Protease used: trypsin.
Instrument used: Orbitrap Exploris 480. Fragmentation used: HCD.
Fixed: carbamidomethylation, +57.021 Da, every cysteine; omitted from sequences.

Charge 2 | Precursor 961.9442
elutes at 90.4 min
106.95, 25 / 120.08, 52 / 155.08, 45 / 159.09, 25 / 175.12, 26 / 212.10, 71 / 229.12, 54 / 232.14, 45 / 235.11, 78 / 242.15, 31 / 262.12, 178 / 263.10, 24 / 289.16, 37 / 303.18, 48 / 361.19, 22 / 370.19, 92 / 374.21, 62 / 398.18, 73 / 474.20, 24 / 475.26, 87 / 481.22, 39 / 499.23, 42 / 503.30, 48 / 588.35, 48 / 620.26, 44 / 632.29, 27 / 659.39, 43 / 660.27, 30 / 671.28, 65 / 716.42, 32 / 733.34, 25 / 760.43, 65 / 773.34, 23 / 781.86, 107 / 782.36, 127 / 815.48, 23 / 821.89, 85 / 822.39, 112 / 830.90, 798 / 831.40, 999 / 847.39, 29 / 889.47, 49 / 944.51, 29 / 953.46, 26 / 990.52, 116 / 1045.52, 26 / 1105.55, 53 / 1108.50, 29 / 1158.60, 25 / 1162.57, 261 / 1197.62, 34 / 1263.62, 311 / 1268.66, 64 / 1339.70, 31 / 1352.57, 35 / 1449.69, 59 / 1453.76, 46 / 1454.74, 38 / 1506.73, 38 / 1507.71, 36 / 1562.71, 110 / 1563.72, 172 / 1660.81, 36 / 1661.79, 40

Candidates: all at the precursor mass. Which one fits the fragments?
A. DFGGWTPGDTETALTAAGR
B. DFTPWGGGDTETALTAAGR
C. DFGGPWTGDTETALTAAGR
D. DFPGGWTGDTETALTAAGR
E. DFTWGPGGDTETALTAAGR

Option: D; peptide: DFPGGWTGDTETALTAAGR. Matches among the b and y ions: 15 for A, 15 for B, 19 for C, 21 for D and 15 for E.

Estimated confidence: very high, 99%
Identified fragments: {"immonium F": 120.08, "int PG": 155.08, "immonium W": 159.09, "y1": 175.12, "int PGG": 212.10, "y2": 232.14, "a2": 235.11, "b2": 263.10, "y3": 303.18, "y4": 374.21, "int PGGW": 398.18, "b5": 474.20, "y5": 475.26, "int PGGWT": 499.23, "y6": 588.35, "a6": 632.29, "y7": 659.39, "b6": 660.27, "y8": 760.43, "y17-H2O²⁺": 821.89, "y17-NH3²⁺": 822.39, "y17²⁺": 830.90, "y17²⁺+i": 831.40, "y9": 889.47, "y10": 990.52, "y11": 1105.55, "y12": 1162.57, "y13": 1263.62, "y14": 1449.69, "y15": 1506.73, "y16": 1563.72, "y17": 1660.81}